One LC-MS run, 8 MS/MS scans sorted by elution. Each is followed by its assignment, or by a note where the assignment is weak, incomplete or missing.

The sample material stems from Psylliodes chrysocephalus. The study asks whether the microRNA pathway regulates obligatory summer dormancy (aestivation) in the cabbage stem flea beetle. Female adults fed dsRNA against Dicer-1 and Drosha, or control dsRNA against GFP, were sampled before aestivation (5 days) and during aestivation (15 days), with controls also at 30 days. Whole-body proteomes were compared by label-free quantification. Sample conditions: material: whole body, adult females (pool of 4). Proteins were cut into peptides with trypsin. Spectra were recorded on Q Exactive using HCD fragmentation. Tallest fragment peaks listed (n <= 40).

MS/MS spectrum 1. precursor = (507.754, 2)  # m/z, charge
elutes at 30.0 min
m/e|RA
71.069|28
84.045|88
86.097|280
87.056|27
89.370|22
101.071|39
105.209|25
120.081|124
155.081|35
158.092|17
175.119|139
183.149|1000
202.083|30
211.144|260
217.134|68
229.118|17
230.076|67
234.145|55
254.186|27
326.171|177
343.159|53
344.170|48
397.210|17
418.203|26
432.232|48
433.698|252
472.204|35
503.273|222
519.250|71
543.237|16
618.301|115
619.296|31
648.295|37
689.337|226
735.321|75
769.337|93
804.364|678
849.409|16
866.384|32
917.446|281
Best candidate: PLDADAAWR (99%)
Monoisotopic mass: 1013.4930 Da
Matched intensity: 72%
Measured neutral mass: 1013.493 Da
Assigned peaks: y1 (175.119), y3 (432.232), y4 (503.273), y5 (618.301), y6 (689.337), y7 (804.364), y8 (917.446), b2 (211.144), b3 (326.171), b4 (397.210), y1-17 (158.092), y2-17 (344.170), a2 (183.149), internal LD (229.118), imm. L/I (86.097)

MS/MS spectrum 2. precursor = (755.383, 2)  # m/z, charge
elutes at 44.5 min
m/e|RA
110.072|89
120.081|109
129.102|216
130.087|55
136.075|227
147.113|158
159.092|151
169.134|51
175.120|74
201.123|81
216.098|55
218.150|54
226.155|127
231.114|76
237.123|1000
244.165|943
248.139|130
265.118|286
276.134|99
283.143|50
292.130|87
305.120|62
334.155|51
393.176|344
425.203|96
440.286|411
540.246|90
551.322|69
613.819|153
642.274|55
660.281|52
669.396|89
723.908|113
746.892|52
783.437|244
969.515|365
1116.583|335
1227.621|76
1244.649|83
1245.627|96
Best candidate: TYQFWNTQPVPK isolated at M+1 (99%)
Monoisotopic mass: 1507.7460 Da
Matched intensity: 86%
Measured neutral mass: 1508.751 Da (M+1 peak)
Assigned peaks: y1 (147.113), y2 (244.165), y4 (440.286), y6 (669.396), y7 (783.437), y8 (969.515), y9 (1116.583), y10 (1244.649), b2 (265.118), b3 (393.176), b4 (540.246), y1-18 (129.102), y1-17 (130.087), y2-18 (226.155), y5-17 (551.322), y10-17 (1227.621), y10-18(2+) (613.819), a2 (237.123), internal NT (216.098), internal QF-28 (248.139), internal QF (276.134), internal YQ (292.130), internal FW (334.155), imm. F (120.081), imm. Y (136.075), imm. W (159.092)

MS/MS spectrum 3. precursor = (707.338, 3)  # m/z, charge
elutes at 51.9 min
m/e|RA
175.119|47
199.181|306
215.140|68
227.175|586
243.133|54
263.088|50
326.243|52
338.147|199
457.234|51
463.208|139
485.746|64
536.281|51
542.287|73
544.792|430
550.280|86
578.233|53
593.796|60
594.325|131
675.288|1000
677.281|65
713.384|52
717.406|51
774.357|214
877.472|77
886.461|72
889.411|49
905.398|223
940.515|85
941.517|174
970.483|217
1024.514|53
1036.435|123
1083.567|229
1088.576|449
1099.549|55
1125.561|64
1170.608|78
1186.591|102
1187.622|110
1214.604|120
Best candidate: KQDEVLAEGLMMVPDC[Carbamidomethyl]QR isolated at M+1 (99%)
Monoisotopic mass: 2117.9908 Da
Matched intensity: 46%
Measured neutral mass: 2118.992 Da (M+1 peak)
Assigned peaks: y1 (175.119), y3 (463.208), y4 (578.233), y5 (675.288), y5(2+) (338.147), y6 (774.357), y7 (905.398), y8 (1036.435), b6 (713.384), b8(2+) (457.234), b9 (970.483), b9(2+) (485.746), b10 (1083.567), b10(2+) (542.287), b11 (1214.604), internal MM (263.088)

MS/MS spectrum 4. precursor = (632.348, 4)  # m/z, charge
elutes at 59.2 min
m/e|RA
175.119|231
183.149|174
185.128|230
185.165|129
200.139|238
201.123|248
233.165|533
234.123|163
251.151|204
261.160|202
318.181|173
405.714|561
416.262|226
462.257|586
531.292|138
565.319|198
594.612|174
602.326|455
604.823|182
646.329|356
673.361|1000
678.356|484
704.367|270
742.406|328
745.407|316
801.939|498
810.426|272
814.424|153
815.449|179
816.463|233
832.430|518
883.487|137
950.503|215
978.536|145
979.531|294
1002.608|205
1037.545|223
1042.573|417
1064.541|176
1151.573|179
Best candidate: NLRFDVSPLKFGIDIHAADIQR isolated at M+1 (99%)
Monoisotopic mass: 2524.3550 Da
Matched intensity: 65%
Measured neutral mass: 2525.363 Da (M+1 peak)
Assigned peaks: y1 (175.119), y3 (416.262), y4 (531.292), y5 (602.326), y6 (673.361), y7 (810.426), y7(2+) (405.714), y8(2+) (462.257), y11(2+) (604.823), y12(2+) (678.356), y13(2+) (742.406), y15(3+) (565.319), b5 (646.329), b6 (745.407), b7 (832.430), b9 (1042.573), b14(2+) (801.939), b7-18 (814.424), a2 (200.139), internal IH (251.151), internal FGI (318.181)

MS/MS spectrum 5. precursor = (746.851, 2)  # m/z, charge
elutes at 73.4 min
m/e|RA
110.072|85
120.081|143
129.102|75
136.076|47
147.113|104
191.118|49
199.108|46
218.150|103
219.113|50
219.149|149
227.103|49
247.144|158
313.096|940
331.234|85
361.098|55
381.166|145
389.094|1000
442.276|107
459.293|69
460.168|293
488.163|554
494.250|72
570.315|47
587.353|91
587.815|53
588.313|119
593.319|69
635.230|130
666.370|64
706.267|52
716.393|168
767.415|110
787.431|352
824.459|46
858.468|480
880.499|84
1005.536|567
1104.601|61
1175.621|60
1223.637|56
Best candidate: C[Pyro-carbamidomethyl]GGMVFAAEQQLAK (65%)
Measured neutral mass: 1491.687 Da
Assigned peaks: y1 (147.113), y2 (218.150), y3 (331.234), y4 (459.293), y5 (587.353), y6 (716.393), y7 (787.431), y8 (858.468), y9 (1005.536), y10 (1104.601), b4 (389.094), b5 (488.163), b6 (635.230), b7 (706.267), y1-18 (129.102), a4 (361.098), a5 (460.168), internal FA-28 (191.118), internal FA (219.113), internal VF-28 (219.149), internal VF (247.144), imm. F (120.081)

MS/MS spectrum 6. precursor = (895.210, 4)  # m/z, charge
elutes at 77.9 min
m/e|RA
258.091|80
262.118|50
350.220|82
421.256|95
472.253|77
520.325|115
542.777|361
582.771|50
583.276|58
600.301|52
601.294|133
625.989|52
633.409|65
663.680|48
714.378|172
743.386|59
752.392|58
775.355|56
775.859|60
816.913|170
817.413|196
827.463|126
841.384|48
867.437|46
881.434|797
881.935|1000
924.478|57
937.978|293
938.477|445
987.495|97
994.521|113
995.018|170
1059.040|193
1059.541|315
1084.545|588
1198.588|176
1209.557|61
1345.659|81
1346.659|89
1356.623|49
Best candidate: VIHAVIAQSC[Carbamidomethyl]HSTVEEILELFNPC[Carbamidomethyl]IIENNPK isolated at M+3 (99%)
Monoisotopic mass: 3573.7960 Da
Matched intensity: 91%
Measured neutral mass: 3576.811 Da (M+3 peak)
Assigned peaks: y4 (472.253), y5 (601.294), y6 (714.378), y7 (827.463), y8 (987.495), y9 (1084.545), y9(2+) (542.777), y10 (1198.588), y11 (1345.659), b3 (350.220), b4 (421.256), b5 (520.325), b6 (633.409), b14(2+) (752.392), b15(2+) (816.913), b16(2+) (881.434), b17(2+) (937.978), b18(2+) (994.521), b19(2+) (1059.040), b11-17(2+) (600.301), b14-18(2+) (743.386), internal PC[Carbamidomethyl] (258.091), internal FN (262.118), b15(2+) M+1 (817.413), b16(2+) M+1 (881.935), b17(2+) M+1 (938.477), b18(2+) M+1 (995.018), b19(2+) M+1 (1059.541), y11 M+1 (1346.659)

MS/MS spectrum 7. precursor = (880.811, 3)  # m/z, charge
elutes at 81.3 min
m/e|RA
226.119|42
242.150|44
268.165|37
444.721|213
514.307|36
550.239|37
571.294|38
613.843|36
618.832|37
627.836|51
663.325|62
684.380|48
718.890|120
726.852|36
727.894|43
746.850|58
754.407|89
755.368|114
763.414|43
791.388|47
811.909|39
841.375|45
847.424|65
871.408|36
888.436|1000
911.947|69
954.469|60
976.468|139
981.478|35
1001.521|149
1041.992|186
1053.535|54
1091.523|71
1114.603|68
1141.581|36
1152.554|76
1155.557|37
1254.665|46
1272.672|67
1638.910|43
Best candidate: FGPVLQAFHGSILSALLPQLC[Carbamidomethyl]SQR isolated at M+1 (90%)
Monoisotopic mass: 2638.4054 Da
Matched intensity: 67%
Measured neutral mass: 2639.411 Da (M+1 peak)
Assigned peaks: y4 (550.239), y5 (663.325), y6 (791.388), y7 (888.436), y7(2+) (444.721), y8 (1001.521), y9 (1114.603), y11 (1272.672), b5 (514.307), b11 (1141.581), b11(2+) (571.294), b12 (1254.665), b12(2+) (627.836), b13(2+) (684.380), b14(2+) (727.894), b15(2+) (763.414), b16 (1638.910), y7-17 (871.408), b12-18(2+) (618.832), b14-18(2+) (718.890), b15-18(2+) (754.407), internal PQ (226.119), internal LQ (242.150)

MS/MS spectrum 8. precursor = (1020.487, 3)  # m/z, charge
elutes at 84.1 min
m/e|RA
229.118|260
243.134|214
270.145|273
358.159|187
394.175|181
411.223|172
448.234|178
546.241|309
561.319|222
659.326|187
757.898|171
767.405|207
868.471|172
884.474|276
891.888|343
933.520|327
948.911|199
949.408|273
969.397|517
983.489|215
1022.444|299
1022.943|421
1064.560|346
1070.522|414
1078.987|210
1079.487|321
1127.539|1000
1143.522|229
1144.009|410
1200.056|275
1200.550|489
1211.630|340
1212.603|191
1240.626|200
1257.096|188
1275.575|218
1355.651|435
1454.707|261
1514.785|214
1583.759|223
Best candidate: M[Oxidation]FLFC[Carbamidomethyl]FRGVIDAEDQFMSTAILAAMR isolated at M+3 (85%)
Monoisotopic mass: 3055.4428 Da
Matched intensity: 16%
Measured neutral mass: 3058.439 Da (M+3 peak)
Assigned peaks: y4 (448.234), y5 (561.319), y9 (933.520), y10 (1064.560), y11 (1211.630), y13 (1454.707), y14 (1583.759)